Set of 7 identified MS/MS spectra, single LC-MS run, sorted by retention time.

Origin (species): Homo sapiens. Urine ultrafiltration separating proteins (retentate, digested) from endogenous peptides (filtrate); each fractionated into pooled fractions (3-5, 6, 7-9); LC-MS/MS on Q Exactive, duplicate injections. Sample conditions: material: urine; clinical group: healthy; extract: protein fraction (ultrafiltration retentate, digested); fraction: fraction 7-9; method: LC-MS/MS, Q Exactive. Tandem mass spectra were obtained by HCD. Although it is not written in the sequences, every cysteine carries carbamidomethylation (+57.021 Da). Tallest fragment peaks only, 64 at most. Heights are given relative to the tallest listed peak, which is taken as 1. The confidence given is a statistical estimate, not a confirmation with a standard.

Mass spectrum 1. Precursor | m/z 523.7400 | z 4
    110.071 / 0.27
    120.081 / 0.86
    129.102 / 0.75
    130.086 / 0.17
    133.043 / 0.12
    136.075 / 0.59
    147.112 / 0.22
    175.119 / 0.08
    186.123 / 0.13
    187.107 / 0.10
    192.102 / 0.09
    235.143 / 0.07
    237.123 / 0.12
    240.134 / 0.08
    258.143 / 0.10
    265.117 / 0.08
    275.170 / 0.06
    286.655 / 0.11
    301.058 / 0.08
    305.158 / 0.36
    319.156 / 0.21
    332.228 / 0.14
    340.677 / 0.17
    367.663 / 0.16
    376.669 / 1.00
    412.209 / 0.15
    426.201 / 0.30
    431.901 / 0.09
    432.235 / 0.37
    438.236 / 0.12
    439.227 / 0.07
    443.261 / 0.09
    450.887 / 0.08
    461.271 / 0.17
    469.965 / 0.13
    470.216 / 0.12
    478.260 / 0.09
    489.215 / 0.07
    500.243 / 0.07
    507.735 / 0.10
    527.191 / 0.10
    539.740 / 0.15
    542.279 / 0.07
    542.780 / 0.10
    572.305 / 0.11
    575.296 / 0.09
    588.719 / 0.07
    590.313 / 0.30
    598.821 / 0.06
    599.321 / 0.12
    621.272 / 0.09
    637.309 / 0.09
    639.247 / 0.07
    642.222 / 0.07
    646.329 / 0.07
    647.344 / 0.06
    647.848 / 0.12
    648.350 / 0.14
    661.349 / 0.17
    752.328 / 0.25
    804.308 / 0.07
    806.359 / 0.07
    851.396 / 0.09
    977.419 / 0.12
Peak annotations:
147.112  y1 +K
275.170  y2 +Q
438.236  y3 +Y
575.296  y4 +H
646.329  y5 +A
806.359  y6 +C
977.419  y8 +GN
489.215  y8²⁺
539.740  y9²⁺ +T
621.272  y10²⁺ +Y
500.243  b4
637.309  b5 +H
319.156  b5²⁺
752.328  b6 +D
376.669  b6²⁺
851.396  b7 +V
426.201  b7²⁺
507.735  b8²⁺ +Y
129.102  y1-H2O
130.086  y1-NH3
258.143  y2-NH3
367.663  b6-H2O²⁺
237.123  int. YT-CO
265.117  int. YT
110.071  Imm-H
133.043  Imm-C(cam)
136.075  Imm-Y
Peptide: LDRDHDVYTGNCAHYQK (confident, 99%)
Modifications: only the fixed ones; Chemical formula: C88H130N28O30S; Protein match: Angiopoietin-related protein 2 (ANGPTL2, Q9UKU9); Stretches of unproven order: L1-D4, G10-N11

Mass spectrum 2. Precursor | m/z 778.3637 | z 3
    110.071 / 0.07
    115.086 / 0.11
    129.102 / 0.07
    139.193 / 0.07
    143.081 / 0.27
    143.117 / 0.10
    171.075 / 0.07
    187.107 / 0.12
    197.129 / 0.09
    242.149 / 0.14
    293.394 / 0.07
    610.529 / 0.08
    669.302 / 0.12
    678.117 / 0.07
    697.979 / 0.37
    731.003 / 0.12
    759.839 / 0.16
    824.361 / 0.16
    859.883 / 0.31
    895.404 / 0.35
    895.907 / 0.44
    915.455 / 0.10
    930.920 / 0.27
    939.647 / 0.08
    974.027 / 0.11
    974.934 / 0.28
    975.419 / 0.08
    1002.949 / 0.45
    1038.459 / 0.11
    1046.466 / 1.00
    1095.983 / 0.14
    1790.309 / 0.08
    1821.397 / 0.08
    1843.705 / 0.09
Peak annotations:
915.455  y8
759.839  y13²⁺
824.361  y14²⁺ +E
859.883  y15²⁺ +A
895.404  y16²⁺ +A
930.920  y17²⁺ +A
1002.949  y19²⁺ +GS
1046.466  y20²⁺ +S
697.979  y20³⁺
731.003  y21³⁺ +V
143.081  b2 +AA
242.149  b3 +V
115.086  a2
187.107  int. VS
895.907  y16²⁺ M+1
Peptide: AAVSGSAAAEAKECDRPCVNGGR (fairly confident, 90%)
Modifications: only the fixed ones; Chemical formula: C91H153N33O35S2; Protein match: Attractin (ATRN, O75882); Stretches of unproven order: G5-S6, A11-D15, R16-R23

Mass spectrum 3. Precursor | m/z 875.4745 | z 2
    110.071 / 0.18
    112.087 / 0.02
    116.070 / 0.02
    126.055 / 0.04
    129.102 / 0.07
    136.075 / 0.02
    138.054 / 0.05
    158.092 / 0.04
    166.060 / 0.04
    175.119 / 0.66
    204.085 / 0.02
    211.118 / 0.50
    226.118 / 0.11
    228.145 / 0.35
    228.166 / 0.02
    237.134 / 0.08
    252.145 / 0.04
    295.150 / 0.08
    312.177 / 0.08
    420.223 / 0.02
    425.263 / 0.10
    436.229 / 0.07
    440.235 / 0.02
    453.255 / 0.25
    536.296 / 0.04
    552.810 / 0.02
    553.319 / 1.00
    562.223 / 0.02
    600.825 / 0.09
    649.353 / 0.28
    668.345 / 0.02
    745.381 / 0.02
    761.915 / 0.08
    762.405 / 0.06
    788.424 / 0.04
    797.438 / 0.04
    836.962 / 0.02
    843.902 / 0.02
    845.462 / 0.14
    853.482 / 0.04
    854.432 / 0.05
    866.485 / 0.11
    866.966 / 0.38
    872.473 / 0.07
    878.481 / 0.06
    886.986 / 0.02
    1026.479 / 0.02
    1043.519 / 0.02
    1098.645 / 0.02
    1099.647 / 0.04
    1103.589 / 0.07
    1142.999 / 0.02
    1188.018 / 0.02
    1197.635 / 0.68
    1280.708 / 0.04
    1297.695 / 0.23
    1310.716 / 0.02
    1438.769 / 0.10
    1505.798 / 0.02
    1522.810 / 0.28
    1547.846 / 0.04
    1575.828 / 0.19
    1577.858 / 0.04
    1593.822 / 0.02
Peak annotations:
175.119  y1 +R
312.177  y2 +H
440.235  y3 +Q
553.319  y4 +L
668.345  y5 +D
878.481  y7 +PL
1103.589  y9 +PQ
600.825  y10²⁺ +P
1297.695  y11 +P
649.353  y11²⁺
1522.810  y14 +PGA
228.145  b2 +AR
453.255  b5 +PGA
872.473  b9
1197.635  b12 +PLD
1310.716  b13 +L
1438.769  b14 +Q
1575.828  b15 +H
788.424  b15²⁺
158.092  y1-NH3
295.150  y2-NH3
536.296  y4-NH3
211.118  b2-NH3
436.229  b5-NH3
425.263  a5
1547.846  a15
866.966  prec-NH3²⁺
226.118  int. PQ
420.223  int. PPPQ
110.071  Imm-H
112.087  Imm-R-NH3
Peptide: ARPGAPPPQPLDLQHR (fairly confident, 90%)
Modifications: none; Chemical formula: C77H124N26O21; Protein match: Basement membrane-specific heparan sulfate proteoglycan core protein (HSPG2, P98160); Stretches of unproven order: A1-R2, P3-A5, P8-Q9, P10-L11

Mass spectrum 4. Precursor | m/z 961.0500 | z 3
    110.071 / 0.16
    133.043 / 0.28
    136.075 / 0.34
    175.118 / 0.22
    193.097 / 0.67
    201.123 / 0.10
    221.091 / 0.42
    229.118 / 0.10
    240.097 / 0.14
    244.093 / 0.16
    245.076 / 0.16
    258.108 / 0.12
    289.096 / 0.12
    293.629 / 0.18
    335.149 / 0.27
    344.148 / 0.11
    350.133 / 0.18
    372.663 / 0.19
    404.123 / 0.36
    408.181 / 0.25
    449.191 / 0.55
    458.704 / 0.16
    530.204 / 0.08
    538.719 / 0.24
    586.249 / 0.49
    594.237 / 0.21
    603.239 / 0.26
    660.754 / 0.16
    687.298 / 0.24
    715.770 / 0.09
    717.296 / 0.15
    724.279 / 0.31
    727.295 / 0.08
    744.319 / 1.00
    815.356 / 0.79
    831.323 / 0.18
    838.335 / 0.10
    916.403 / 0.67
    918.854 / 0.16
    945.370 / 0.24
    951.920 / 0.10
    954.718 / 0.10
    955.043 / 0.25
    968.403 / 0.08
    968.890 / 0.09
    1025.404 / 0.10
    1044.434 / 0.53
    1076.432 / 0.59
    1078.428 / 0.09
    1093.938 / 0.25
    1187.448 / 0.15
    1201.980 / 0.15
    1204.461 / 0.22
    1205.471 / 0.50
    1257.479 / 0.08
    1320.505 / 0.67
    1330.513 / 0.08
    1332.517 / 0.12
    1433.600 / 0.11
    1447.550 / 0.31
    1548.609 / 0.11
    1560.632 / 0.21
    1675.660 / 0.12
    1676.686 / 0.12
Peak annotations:
175.118  y1 +R
335.149  y2 +C
449.191  y3 +N
586.249  y4 +H
293.629  y4²⁺
687.298  y5 +T
344.148  y5²⁺
744.319  y6 +G
372.663  y6²⁺
815.356  y7 +A
408.181  y7²⁺
916.403  y8 +T
458.704  y8²⁺
1076.432  y9 +C
538.719  y9²⁺
1205.471  y10 +E
603.239  y10²⁺
1320.505  y11 +D
660.754  y11²⁺
717.296  y12²⁺ +I
1548.609  y13 +D
918.854  y15²⁺ +CQ
1025.404  y17²⁺ +NV
1093.938  y18²⁺ +H
1201.980  y20²⁺ +SE
221.091  b2 +GY
350.133  b3 +E
831.323  b7
945.370  b8 +N
1044.434  b9 +V
1204.461  b10 +C
1332.517  b11 +Q
1447.550  b12 +D
724.279  b12²⁺
1560.632  b13 +I
1675.660  b14 +D
838.335  b14²⁺
727.295  y6-NH3
530.204  y9-NH3²⁺
594.237  y10-H2O²⁺
1257.479  y21-NH3²⁺
1187.448  b10-NH3
715.770  b12-NH3²⁺
193.097  a2
954.718  prec-H2O³⁺
955.043  prec-NH3³⁺
201.123  int. DI-CO
229.118  int. DI
240.097  int. EQ-H2O
244.093  int. QD
245.076  int. DE
258.108  int. EQ
289.096  int. CQ
404.123  int. CQD
110.071  Imm-H
133.043  Imm-C(cam)
136.075  Imm-Y
Peptide: GYEQSEHNVCQDIDECTAGTHNCR with an M+1 precursor (fairly confident, 90%)
Modifications: only the fixed ones; Chemical formula: C112H170N38O46S3; Protein match: EGF-containing fibulin-like extracellular matrix protein 1 (EFEMP1, Q12805); Stretches of unproven order: G1-Y2, S5-E6

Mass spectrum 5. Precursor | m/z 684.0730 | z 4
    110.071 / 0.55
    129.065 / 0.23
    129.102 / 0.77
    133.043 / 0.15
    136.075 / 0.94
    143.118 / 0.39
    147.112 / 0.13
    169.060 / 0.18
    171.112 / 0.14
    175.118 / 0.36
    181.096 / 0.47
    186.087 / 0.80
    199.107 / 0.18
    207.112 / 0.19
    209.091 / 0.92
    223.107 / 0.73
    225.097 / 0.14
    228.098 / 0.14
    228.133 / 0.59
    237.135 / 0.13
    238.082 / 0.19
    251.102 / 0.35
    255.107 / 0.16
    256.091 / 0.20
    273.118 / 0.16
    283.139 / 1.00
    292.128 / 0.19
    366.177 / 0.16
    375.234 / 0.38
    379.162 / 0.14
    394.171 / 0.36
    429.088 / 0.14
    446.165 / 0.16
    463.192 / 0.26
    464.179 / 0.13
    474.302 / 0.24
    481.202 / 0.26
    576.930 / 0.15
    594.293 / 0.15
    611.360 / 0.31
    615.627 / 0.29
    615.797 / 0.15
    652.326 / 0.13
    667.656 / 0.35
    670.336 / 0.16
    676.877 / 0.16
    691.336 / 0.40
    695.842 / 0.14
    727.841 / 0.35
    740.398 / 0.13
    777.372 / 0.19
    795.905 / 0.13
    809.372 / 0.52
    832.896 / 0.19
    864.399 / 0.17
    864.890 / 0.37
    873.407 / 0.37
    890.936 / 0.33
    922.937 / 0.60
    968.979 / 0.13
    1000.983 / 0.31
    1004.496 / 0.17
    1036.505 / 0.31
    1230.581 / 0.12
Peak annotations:
175.118  y1 +R
375.234  y3 +SL
474.302  y4 +V
611.360  y5 +H
740.398  y6 +E
1230.581  y10
615.797  y10²⁺
727.841  y12²⁺ +SH
809.372  y13²⁺ +Y
873.407  y14²⁺ +Q
922.937  y15²⁺ +V
615.627  y15³⁺
1000.983  y17²⁺ +GV
667.656  y17³⁺
1036.505  y18²⁺ +A
691.336  y18³⁺
695.842  y12-CH4SO²⁺
777.372  y13-CH4SO²⁺
864.399  y14-H2O²⁺
864.890  y14-NH3²⁺
890.936  y15-CH4SO²⁺
968.979  y17-CH4SO²⁺
1004.496  y18-CH4SO²⁺
209.091  b2-H2O
394.171  b4-H2O
481.202  b5-H2O
199.107  a2
129.065  int. AG
186.087  int. GQ
223.107  int. SY-CO
225.097  int. SH
228.133  int. VQ
237.135  int. HV
251.102  int. SY
255.107  int. GQS-H2O
273.118  int. GQS
283.139  int. PGQ
292.128  int. QY
366.177  int. EHV
379.162  int. QSY
110.071  Imm-H
136.075  Imm-Y
Peptide: EPGQSYAGVVQYSHSQM(+15.99)QEHVSLR (confident, 99%)
Modifications: oxidation on M17; Chemical formula: C116H177N35O40S; Protein match: Collagen alpha-1(VI) chain (COL6A1, P12109); Stretches of unproven order: E1-Y6, G8-V9, S13-H14, S15-Q18, S22-L23

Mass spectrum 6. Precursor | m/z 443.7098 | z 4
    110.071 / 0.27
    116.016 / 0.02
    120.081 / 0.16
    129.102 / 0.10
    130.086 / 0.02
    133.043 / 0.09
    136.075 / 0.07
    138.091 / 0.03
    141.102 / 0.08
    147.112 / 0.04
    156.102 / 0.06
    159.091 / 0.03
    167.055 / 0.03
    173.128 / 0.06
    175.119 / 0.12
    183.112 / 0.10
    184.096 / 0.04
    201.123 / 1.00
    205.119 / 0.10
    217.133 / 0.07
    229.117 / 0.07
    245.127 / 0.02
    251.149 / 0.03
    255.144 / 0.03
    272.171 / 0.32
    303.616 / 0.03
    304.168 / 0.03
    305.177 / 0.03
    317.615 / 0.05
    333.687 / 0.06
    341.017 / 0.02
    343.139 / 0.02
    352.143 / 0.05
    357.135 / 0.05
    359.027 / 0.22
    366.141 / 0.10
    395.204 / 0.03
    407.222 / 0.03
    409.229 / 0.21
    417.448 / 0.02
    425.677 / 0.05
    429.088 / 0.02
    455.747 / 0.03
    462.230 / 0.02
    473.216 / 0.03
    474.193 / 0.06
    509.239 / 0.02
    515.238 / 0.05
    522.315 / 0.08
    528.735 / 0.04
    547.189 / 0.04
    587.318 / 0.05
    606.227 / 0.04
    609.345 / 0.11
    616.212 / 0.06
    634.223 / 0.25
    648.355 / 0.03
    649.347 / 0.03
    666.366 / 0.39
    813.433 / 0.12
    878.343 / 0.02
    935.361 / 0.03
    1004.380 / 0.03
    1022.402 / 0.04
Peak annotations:
175.119  y1 +R
272.171  y2 +P
409.229  y3 +H
205.119  y3²⁺
522.315  y4 +I
609.345  y5 +S
305.177  y5²⁺
666.366  y6 +G
333.687  y6²⁺
813.433  y7 +F
407.222  y7²⁺
455.747  y8²⁺ +P
304.168  y8³⁺
515.238  y13³⁺
229.117  b2 +DL
255.144  y2-NH3
648.355  y6-H2O
201.123  a2
217.133  int. PF-CO
245.127  int. PF
251.149  int. IH
395.204  int. GSIH
474.193  int. DRDS
547.189  int. CDRD
110.071  Imm-H
120.081  Imm-F
133.043  Imm-C(cam)
Peptide: DLCDRDSPFGSIHPR (confident, 99%)
Modifications: only the fixed ones; Chemical formula: C74H114N24O25S; Protein match: Sialate O-acetylesterase (SIAE, Q9HAT2); Stretches of unproven order: D1-L2, C3-S7

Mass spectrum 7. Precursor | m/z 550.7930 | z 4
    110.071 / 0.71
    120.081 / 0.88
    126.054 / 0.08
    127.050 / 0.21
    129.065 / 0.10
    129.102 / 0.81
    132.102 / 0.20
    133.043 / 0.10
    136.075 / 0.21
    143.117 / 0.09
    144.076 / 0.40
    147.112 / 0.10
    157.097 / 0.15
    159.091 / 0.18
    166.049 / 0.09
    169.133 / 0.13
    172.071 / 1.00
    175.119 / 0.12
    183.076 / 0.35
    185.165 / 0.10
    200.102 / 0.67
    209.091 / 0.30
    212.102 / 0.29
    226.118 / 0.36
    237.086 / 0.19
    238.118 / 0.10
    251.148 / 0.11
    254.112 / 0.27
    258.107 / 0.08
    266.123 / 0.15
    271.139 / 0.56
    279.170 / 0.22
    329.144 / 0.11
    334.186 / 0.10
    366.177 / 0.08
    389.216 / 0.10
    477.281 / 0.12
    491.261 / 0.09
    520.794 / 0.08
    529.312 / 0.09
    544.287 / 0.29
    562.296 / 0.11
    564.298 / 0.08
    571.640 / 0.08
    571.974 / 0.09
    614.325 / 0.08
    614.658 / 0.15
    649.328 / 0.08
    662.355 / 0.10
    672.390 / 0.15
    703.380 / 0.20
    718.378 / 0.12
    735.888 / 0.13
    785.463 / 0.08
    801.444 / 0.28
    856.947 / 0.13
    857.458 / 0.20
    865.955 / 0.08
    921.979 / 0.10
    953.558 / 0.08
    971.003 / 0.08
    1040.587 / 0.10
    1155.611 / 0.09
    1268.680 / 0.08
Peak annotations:
132.102  y1 +L
279.170  y2 +F
544.287  y4 +HQ
785.463  y6 +IK
953.558  y8 +PA
477.281  y8²⁺
1040.587  y9 +S
520.794  y9²⁺
1155.611  y10 +D
703.380  y12²⁺ +HL
801.444  y14²⁺ +PV
865.955  y15²⁺ +E
172.071  b2 +NG
271.139  b3 +V
389.216  y3-H2O
857.458  y15-NH3²⁺
254.112  b3-NH3
144.076  a2
129.102  int. GV-CO
157.097  int. GV
200.102  int. AQ
251.148  int. HL
258.107  int. QE
266.123  int. HQ
329.144  int. AQE
334.186  int. PVH
366.177  int. HLD
562.296  int. PVHLD
649.328  int. PVHLDS
110.071  Imm-H
120.081  Imm-F
Peptide: NGVAQEPVHLDSPAIKHQFL (confident, 99%)
Modifications: none; Chemical formula: C99H154N28O29; Protein match: Alpha-1B-glycoprotein (A1BG, P04217); Stretches of unproven order: N1-G2, A4-Q5, P7-V8, H9-L10, P13-A14, I15-K16, H17-Q18